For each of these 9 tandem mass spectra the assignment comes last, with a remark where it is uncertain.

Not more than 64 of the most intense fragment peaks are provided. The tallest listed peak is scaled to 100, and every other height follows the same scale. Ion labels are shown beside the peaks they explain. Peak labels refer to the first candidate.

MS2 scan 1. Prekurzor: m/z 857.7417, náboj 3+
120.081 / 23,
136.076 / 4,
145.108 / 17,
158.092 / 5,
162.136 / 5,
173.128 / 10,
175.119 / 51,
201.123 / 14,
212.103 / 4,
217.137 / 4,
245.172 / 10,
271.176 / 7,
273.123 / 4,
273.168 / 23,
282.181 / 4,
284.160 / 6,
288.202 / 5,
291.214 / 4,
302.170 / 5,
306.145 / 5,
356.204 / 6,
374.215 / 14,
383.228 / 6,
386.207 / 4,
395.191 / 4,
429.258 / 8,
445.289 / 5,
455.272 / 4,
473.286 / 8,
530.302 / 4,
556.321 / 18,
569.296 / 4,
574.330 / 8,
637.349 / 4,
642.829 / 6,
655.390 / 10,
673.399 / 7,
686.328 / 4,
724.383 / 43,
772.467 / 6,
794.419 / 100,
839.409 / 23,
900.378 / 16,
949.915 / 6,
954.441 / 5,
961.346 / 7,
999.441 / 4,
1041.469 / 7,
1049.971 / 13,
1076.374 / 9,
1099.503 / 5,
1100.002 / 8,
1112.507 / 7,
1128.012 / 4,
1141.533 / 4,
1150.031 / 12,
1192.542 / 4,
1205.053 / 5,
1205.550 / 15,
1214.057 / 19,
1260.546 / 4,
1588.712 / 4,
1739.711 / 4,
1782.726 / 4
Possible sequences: no peptide assigned

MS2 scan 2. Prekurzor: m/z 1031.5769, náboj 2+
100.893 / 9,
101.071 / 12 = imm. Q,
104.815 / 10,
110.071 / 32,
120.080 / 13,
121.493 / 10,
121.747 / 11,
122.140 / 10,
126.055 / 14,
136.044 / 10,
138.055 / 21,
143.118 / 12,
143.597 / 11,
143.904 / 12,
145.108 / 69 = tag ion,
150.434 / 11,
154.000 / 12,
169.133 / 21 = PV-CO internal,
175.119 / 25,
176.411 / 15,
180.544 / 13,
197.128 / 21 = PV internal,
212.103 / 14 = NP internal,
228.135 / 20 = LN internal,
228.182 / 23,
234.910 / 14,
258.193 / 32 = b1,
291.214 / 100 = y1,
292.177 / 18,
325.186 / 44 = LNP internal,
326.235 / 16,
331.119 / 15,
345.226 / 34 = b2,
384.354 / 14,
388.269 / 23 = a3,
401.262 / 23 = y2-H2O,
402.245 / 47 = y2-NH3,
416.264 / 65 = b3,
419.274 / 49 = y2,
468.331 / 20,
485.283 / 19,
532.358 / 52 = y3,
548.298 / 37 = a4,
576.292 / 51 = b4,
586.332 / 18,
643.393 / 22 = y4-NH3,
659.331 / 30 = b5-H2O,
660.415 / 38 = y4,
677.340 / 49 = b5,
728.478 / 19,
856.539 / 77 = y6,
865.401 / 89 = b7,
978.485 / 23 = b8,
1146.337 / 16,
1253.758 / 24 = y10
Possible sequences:
1) [+144.1021]-ISAC[+57.0215]TMGILNPVQLQK[+144.1021] picked at isotope +1 - 99%

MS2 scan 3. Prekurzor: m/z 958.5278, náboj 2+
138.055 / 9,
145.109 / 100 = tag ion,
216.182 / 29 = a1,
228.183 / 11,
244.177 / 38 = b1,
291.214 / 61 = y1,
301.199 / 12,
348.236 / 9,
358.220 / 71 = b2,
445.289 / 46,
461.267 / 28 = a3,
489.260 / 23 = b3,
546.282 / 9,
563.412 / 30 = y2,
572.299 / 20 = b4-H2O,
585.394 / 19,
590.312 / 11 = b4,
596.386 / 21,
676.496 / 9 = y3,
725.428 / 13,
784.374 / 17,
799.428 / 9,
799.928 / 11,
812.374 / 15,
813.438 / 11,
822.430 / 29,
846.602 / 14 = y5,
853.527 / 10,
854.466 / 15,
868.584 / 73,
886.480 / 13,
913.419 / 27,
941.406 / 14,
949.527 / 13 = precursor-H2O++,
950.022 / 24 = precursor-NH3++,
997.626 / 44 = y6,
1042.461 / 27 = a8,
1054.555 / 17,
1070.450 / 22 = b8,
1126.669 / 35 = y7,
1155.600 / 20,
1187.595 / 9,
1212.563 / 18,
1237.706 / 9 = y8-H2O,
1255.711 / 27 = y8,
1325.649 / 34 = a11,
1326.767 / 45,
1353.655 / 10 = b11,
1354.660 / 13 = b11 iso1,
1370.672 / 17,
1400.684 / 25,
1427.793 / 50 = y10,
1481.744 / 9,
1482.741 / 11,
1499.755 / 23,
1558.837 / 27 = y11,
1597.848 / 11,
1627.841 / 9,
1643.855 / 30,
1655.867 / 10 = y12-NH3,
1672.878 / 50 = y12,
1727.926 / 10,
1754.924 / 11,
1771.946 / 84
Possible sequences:
1) [+144.1021]-VNMTAEEEGLLK[+144.1021]K[+144.1021] and a sodium ion in place of a proton (+21.982 Da), position not fixed by the fragments - 90%

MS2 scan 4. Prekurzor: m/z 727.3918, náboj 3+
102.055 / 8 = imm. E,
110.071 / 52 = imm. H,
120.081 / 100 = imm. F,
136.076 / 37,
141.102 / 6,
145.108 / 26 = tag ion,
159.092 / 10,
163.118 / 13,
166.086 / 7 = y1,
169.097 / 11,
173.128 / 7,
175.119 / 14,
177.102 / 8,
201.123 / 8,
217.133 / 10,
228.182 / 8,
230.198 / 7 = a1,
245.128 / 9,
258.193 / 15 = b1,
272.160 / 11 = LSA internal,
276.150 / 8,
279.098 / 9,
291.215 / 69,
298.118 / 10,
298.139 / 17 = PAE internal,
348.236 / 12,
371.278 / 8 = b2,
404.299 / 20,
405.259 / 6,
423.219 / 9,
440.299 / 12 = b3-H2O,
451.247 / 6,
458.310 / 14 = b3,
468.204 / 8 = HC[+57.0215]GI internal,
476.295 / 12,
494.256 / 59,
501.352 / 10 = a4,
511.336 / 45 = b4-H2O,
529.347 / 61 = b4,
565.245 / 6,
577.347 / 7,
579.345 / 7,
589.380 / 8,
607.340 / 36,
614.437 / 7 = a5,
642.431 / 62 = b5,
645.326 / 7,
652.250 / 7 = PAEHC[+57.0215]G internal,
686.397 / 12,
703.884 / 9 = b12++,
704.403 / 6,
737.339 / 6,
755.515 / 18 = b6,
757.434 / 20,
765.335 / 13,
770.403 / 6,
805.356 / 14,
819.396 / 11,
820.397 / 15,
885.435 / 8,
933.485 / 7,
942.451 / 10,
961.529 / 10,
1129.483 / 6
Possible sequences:
1) [+144.1021]-LLSALLPAEHC[+57.0215]GIHTGSLF - 99%

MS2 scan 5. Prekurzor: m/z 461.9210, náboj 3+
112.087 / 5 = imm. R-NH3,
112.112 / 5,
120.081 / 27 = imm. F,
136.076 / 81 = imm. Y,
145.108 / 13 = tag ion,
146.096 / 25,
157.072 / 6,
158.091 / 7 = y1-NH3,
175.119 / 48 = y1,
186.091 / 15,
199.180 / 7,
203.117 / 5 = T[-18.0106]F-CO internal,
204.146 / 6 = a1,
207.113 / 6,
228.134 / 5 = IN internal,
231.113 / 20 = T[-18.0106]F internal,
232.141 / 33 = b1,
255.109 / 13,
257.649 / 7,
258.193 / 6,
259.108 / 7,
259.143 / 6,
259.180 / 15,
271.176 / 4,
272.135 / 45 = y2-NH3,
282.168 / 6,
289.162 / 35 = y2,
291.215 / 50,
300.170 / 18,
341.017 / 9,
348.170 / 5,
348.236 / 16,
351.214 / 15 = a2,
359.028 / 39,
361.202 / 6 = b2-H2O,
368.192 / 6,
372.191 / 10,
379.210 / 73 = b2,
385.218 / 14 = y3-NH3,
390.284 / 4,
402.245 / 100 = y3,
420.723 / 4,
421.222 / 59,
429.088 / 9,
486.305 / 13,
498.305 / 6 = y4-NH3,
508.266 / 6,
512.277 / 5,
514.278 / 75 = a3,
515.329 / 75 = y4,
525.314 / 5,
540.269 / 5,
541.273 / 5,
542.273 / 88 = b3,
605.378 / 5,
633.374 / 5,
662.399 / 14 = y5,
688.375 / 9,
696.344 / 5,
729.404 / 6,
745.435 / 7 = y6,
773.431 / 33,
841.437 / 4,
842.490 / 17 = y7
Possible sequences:
1) [+144.1021]-SFYPT[-18.0106]FLINR - 90%

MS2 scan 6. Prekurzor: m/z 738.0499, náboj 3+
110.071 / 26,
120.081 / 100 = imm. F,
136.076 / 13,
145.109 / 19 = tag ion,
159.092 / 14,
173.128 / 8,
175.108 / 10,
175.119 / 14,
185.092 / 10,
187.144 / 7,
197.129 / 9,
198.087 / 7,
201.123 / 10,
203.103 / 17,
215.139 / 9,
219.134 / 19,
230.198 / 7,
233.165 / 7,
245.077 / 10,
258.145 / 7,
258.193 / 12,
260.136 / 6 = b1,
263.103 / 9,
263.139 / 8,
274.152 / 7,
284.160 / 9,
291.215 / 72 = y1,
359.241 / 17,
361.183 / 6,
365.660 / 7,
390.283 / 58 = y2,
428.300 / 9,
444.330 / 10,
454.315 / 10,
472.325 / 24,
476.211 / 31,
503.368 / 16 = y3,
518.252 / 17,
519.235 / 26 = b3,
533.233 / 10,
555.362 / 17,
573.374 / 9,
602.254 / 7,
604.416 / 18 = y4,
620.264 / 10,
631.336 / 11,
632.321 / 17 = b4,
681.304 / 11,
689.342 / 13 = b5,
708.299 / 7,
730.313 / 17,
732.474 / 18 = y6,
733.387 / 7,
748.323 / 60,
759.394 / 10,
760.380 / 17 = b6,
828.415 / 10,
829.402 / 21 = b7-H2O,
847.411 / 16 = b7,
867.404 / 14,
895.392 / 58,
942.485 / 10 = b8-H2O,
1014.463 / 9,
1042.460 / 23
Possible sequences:
1) [+144.1021]-N[+0.9840]MQIGASLFDEEGATIVK[+144.1021] - 99%

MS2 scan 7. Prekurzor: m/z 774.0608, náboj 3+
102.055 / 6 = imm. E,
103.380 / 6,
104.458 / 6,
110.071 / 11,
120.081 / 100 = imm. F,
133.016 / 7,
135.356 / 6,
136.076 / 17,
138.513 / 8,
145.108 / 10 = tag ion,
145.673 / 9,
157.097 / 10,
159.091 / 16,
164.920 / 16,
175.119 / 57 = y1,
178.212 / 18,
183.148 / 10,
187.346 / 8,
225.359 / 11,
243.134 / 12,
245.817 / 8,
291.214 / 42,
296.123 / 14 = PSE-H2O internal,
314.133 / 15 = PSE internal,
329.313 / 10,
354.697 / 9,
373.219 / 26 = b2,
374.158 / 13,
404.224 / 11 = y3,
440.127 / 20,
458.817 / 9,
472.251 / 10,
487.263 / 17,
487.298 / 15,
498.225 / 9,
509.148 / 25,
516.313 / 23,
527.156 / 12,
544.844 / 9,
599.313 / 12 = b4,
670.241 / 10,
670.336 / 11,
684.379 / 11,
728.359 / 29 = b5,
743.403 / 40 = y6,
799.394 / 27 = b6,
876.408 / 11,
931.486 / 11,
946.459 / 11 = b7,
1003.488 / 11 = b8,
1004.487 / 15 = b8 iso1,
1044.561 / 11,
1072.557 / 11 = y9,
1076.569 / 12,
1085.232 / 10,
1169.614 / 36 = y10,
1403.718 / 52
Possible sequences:
1) [+144.1021]-DLPEEAFGFPSELPLETQR picked at isotope +1 - 99%

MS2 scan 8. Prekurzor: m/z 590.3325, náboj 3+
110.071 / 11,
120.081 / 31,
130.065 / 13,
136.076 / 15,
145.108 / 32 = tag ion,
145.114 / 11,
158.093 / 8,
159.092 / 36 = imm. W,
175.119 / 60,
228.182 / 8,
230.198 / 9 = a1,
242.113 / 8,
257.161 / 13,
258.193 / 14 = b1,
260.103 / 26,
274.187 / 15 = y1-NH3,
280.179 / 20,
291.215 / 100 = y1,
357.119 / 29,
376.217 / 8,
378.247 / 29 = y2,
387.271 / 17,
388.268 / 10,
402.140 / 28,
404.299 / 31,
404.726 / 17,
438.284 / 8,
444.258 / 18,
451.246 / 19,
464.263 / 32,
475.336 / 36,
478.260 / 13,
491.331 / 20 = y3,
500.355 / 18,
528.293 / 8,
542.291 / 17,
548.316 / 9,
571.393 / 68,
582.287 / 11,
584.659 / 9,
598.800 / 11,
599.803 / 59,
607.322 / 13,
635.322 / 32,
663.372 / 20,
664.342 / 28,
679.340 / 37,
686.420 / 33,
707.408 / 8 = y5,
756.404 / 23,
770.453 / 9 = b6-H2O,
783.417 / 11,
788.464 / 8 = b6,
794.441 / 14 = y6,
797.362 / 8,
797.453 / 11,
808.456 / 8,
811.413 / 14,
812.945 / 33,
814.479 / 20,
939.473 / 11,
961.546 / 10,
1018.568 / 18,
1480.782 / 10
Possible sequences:
1) [+144.1021]-ILTTNTWSSELSK[+144.1021] picked at isotope +1 - 99%

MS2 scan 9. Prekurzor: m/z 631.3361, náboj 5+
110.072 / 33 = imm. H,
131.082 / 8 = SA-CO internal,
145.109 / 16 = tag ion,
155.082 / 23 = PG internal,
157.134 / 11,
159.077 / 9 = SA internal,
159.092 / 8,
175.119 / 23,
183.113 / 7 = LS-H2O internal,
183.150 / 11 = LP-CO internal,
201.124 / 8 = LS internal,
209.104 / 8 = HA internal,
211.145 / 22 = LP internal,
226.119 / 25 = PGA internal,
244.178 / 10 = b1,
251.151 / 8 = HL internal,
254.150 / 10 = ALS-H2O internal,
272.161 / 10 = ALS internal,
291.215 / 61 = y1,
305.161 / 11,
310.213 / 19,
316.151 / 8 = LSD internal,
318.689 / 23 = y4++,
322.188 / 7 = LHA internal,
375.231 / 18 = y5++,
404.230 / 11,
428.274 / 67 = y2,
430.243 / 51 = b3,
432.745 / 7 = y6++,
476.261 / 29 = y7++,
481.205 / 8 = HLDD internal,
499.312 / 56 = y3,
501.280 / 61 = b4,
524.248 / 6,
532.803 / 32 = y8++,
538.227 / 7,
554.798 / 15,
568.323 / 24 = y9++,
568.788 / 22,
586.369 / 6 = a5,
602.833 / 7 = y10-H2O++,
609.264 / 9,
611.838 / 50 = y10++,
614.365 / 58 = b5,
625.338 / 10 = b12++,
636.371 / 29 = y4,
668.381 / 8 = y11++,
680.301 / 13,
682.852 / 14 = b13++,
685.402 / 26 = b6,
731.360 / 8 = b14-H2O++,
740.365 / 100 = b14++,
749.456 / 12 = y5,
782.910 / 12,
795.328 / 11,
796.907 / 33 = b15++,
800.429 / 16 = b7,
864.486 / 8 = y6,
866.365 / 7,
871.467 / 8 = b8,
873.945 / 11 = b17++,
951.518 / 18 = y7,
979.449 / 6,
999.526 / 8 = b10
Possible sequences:
1) [+144.1021]-VADALAN[+0.9840]AAGHLDDLPGALSALSDLHAHK[+144.1021] - 99%

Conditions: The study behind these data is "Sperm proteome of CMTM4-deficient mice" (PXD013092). The sample was taken from Mus musculus. Sample details: material: sperm; itraq mix: Cmtm4 knockout and wild type. Proteins were subjected to digestion with trypsin. The measurements were made on Q Exactive.